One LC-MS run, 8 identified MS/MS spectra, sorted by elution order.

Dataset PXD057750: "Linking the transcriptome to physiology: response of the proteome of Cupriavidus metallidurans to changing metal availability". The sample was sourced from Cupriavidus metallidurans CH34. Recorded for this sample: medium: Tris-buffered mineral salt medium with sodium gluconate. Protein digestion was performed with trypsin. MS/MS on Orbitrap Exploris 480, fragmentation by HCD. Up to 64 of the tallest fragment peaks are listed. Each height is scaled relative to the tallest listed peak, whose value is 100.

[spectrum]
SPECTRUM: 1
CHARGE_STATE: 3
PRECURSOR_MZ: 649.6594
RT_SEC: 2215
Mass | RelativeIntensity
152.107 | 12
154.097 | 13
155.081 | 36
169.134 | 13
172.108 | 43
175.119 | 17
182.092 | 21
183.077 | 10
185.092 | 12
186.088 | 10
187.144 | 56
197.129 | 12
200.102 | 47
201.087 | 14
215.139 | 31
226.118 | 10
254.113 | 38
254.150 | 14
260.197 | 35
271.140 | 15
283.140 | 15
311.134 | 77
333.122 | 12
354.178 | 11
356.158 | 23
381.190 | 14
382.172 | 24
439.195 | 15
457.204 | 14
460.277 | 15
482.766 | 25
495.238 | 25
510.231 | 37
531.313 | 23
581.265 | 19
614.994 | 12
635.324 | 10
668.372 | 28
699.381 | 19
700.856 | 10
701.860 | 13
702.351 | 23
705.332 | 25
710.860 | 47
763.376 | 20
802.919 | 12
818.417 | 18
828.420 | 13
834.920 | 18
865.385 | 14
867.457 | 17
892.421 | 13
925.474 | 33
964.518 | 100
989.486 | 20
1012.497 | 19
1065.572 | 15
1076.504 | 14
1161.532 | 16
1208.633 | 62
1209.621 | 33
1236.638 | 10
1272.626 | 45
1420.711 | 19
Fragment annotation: y1 +R 175.12; y5 635.32; y6 +Q 763.38; y7 +E 892.42; y8++ +P 495.24; y9 +S 1076.50; y11 +PV 1272.63; y12++ +K 700.86; b2 +LT 215.14; y6-CH4SO 699.38; y7-CH4SO 828.42; y8-CH4SO 925.47; y11-CH4SO 1208.63; b2-H2O 197.13; b3-H2O 254.15; a2 187.14
Likeliest peptide: LTGAGM(ox)KPVSPEQM(ox)ELAR, probability 99%
Chemical formula: C81H139N23O28S2; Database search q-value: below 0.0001; Neutral mass: 1945.956 Da; Residues the ladder does not order: L1-T2, G3-M6, P8-V9, M14-A17

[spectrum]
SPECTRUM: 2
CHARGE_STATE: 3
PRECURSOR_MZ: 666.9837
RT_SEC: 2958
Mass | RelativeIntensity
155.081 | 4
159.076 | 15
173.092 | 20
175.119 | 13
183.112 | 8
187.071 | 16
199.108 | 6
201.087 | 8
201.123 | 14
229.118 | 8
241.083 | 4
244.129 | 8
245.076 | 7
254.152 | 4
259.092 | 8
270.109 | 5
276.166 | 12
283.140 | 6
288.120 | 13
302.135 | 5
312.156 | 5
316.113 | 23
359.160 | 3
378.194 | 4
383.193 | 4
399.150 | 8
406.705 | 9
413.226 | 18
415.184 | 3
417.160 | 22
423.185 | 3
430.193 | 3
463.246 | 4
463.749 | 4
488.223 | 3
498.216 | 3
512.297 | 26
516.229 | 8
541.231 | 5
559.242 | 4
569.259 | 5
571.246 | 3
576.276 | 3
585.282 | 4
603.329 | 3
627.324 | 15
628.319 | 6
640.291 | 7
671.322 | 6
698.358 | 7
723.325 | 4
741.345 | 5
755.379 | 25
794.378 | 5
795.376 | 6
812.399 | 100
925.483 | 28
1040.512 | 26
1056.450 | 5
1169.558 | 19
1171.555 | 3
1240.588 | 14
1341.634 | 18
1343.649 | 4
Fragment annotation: y1 +R 175.12; y2 +T 276.17; y3 +H 413.23; y4 +V 512.30; y5 +D 627.32; y6 +A 698.36; y7 +G 755.38; y7++ 378.19; y8 +G 812.40; y8++ 406.71; y9 +L 925.48; y9++ 463.25; y10 +D 1040.51; y11 +E 1169.56; y11++ 585.28; y12 +A 1240.59; y13 +T 1341.63; y13++ 671.32; b3 +AAT 244.13; b5 +GE 430.19; b6 +E 559.24; y8-NH3 795.38; y11-H2O++ 576.28; b4-H2O 283.14; b6-H2O 541.23; b7-H2O 640.29; b8-H2O 741.35; b11-H2O 1056.45; AT-H2O internal 155.08; TG internal 159.08; AT internal 173.09; VT-H2O internal 183.11; GE internal 187.07; AE internal 201.09; VT internal 201.12; EV internal 229.12; EE-H2O internal 241.08; ED internal 245.08; EE internal 259.09; TGE-H2O internal 270.11; TGE internal 288.12; TAE internal 302.14; GEE internal 316.11; GEEV internal 415.18; TGEE internal 417.16; y9++ isotope 463.75
Likeliest peptide: AATGEEVTAEDLGGADVHTR, probability 98%
Chemical formula: C81H131N25O34; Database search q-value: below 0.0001; Neutral mass: 1997.929 Da; Residues the ladder does not order: A1-T3, G4-E5

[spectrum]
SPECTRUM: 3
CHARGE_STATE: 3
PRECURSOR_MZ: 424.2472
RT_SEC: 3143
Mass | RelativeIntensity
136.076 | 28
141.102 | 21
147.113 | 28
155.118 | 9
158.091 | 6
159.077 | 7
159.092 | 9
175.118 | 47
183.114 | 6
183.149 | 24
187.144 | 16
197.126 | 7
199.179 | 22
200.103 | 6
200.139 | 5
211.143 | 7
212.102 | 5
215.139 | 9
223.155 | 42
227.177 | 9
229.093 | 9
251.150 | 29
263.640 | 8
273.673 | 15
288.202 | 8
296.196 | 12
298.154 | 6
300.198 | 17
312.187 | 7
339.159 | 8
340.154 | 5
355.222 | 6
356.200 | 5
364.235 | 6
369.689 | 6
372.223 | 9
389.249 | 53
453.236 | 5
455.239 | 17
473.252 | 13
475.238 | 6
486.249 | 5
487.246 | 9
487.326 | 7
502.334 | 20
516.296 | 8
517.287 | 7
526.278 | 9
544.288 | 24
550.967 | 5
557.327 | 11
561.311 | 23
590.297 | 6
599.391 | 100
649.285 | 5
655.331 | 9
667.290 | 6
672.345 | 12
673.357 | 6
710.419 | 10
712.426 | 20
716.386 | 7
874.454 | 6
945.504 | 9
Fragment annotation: y1 +R 175.12; y2 +I 288.20; y3 +T 389.25; y4 +I 502.33; y5 +P 599.39; y5++ 300.20; b4 473.25; b5 +A 544.29; b6 +Q 672.35; y1-NH3 158.09; y3-NH3 372.22; y6-NH3 710.42; y6-H2O++ 355.22; b2-NH3 298.15; b4-H2O 455.24; b5-H2O 526.28; b5-H2O++ 263.64; a5 516.30; GT internal 159.08; PI-CO internal 183.15; IT-CO internal 187.14; IT-H2O internal 197.13; AQ internal 200.10; PI internal 211.14; IT internal 215.14; imm(W) 159.09
Likeliest peptide: KWGTAQPITIR, probability 99%
Chemical formula: C58H95N17O15; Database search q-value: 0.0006; Neutral mass: 1269.720 Da; Residues the ladder does not order: K1-T4

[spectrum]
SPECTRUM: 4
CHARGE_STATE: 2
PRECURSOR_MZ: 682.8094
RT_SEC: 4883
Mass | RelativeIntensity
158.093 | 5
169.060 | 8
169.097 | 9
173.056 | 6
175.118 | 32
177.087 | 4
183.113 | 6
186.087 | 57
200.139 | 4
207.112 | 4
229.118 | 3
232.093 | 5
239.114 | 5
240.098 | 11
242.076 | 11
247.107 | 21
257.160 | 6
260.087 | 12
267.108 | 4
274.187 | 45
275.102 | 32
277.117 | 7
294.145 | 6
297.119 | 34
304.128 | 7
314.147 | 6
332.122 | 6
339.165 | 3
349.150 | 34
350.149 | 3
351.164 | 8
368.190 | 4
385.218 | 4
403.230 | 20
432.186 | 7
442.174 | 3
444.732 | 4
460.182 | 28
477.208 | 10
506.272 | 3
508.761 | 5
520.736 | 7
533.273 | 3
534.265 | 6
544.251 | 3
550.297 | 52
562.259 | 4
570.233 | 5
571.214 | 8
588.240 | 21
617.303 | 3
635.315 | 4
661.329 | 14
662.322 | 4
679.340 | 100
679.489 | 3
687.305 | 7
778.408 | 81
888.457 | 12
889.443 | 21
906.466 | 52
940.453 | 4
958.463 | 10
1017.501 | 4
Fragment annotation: y2 +SA 177.09; y5 +HTF 562.26; y9 958.46; b2 +DG 173.06; b3 +S 260.09; y5-H2O 544.25; y9-H2O 940.45; b3-H2O 242.08; a3 232.09
Likeliest peptide: DGSFPAVEHTFSA, probability 90%
Chemical formula: C61H85N15O21; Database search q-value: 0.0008; Neutral mass: 1363.604 Da; Residues the ladder does not order: D1-G2, P5-E8, H9-F11, S12-A13

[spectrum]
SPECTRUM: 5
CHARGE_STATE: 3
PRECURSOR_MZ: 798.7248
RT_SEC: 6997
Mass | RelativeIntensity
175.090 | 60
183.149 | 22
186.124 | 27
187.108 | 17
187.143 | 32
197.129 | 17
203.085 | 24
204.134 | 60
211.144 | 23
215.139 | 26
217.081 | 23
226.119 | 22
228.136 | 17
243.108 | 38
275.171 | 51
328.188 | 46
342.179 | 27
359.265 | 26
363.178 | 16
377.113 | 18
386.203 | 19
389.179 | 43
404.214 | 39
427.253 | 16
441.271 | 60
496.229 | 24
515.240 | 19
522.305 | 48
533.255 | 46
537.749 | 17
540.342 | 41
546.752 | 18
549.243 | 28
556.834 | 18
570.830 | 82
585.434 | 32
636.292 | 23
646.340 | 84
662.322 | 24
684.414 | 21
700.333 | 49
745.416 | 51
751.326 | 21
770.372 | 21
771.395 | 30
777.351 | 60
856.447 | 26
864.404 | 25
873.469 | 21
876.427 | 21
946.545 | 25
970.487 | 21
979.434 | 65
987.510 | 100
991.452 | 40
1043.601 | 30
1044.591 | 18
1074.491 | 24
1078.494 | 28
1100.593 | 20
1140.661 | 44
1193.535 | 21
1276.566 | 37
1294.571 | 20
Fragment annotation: y2 +GK 204.13; y3 +A 275.17; y4 +E 404.21; y5 +E 533.26; y6 +L 646.34; y7 +V 745.42; y8 +Q 873.47; y9 +N 987.51; y10 +I 1100.59; b2 +AM 203.09; b6 636.29; b7 +D 751.33; b8 +I 864.40; b9 +D 979.43; b10 +V 1078.49; b11 +D 1193.54; b12 +T 1294.57; y2-H2O 186.12; y2-NH3 187.11; y4-H2O 386.20; y8-NH3 856.45; y9-NH3 970.49; b12-H2O 1276.57; a2 175.09; TI-CO internal 187.14; TI-H2O internal 197.13; TI internal 215.14; DT internal 217.08; PQ internal 226.12; IN internal 228.14; NQ internal 243.11; IDV internal 328.19; NQV internal 342.18; PQH internal 363.18; PQHAD internal 549.24; PQHADI internal 662.32
Likeliest peptide: AMPQHADIDVDTINQVLEEAGK, probability 99%
Chemical formula: C101H164N28O37S; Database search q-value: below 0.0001; Neutral mass: 2393.153 Da; Residues the ladder does not order: A1-M2, P3-A6, G21-K22

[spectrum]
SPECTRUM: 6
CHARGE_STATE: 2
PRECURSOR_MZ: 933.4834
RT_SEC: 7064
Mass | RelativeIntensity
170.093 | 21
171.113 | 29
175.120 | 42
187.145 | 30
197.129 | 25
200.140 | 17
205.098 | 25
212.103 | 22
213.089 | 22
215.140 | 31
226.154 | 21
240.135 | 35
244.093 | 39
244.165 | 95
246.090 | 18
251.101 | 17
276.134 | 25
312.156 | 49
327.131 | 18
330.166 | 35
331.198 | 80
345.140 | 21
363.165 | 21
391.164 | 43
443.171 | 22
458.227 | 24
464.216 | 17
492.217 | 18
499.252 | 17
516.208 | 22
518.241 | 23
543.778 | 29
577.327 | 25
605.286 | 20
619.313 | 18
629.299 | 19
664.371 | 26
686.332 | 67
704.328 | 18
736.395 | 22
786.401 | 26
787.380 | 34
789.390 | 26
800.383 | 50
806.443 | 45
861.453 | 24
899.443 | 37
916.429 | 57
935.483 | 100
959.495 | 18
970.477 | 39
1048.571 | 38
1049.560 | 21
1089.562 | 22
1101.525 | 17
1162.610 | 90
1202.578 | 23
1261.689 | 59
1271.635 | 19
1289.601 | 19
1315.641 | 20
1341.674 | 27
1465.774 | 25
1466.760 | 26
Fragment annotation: y2 +PK 244.17; y3 +S 331.20; y5 +FV 577.33; y6 +S 664.37; y8 +AA 806.44; y9 +E 935.48; y10 +I 1048.57; y11 +N 1162.61; y12 +V 1261.69; y14 +GF 1465.77; b2 +LT 215.14; b3 +D 330.17; b5 +AG 458.23; b6 +F 605.29; y2-H2O 226.15; b2-H2O 197.13; b3-H2O 312.16; b8-H2O 800.38; b13-H2O 1271.64; a2 187.15; GF internal 205.10; DAG internal 244.09; AGF internal 276.13; TDAG internal 345.14; DAGF internal 391.16
Likeliest peptide: LTDAGFVNIEAASFVSPK, probability 99%
Chemical formula: C85H132N20O27; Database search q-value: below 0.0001; Neutral mass: 1864.952 Da; Residues the ladder does not order: L1-T2, F14-V15, P17-K18

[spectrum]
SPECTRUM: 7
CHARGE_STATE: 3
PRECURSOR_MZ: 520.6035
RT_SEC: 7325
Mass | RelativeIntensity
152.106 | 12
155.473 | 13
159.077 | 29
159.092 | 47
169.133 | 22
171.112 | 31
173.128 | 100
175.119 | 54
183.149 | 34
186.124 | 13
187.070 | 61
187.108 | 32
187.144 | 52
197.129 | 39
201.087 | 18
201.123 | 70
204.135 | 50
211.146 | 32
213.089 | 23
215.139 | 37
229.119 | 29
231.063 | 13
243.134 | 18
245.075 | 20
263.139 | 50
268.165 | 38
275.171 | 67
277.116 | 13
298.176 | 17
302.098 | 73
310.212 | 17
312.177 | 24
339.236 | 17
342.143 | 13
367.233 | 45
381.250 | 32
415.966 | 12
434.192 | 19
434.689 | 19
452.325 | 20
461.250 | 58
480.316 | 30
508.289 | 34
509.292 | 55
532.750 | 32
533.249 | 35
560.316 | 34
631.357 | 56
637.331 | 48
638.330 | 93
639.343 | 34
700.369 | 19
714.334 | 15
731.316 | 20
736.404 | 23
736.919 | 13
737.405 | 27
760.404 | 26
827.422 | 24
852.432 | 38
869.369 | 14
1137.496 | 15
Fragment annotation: y2 +GK 204.14; y3 +A 275.17; y4 +W 461.25; y5 +V 560.32; y6 +A 631.36; y7 +E 760.40; b2 +TV 201.12; y2-H2O 186.12; y2-NH3 187.11; a2 173.13; imm(W) 159.09
Likeliest peptide: TVIDEELEAVWAGK, probability 99%
Chemical formula: C70H110N16O24; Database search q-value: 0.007; Neutral mass: 1558.789 Da; Residues the ladder does not order: T1-V2, I3-L7, G13-K14

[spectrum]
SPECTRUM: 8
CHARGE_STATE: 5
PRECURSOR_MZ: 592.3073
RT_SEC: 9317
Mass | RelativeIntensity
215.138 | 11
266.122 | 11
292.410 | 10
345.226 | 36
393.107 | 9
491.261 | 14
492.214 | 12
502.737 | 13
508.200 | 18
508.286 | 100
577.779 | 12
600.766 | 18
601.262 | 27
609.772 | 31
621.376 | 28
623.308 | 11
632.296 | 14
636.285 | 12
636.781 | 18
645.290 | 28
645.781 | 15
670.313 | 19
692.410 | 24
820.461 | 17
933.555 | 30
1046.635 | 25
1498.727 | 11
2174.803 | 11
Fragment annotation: y3 +GLR 345.23; y4 +Y 508.29; y5 +I 621.38; y6 +A 692.41; y7 +Q 820.46; y8 +L 933.56; y9 +I 1046.64; b12++ 609.77; b13++ +A 645.29; y4-NH3 491.26; b12-H2O++ 600.77; b12-NH3++ 601.26; b13-H2O++ 636.29; b13-NH3++ 636.78
Likeliest peptide: QGHAAM(ox)PHTGVDAIEAATHILQAIYGLR, probability 90%
Chemical formula: C129H205N39O39S; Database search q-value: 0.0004; Neutral mass: 2956.500 Da; Residues the ladder does not order: Q1-D12, I14-H19, G26-R28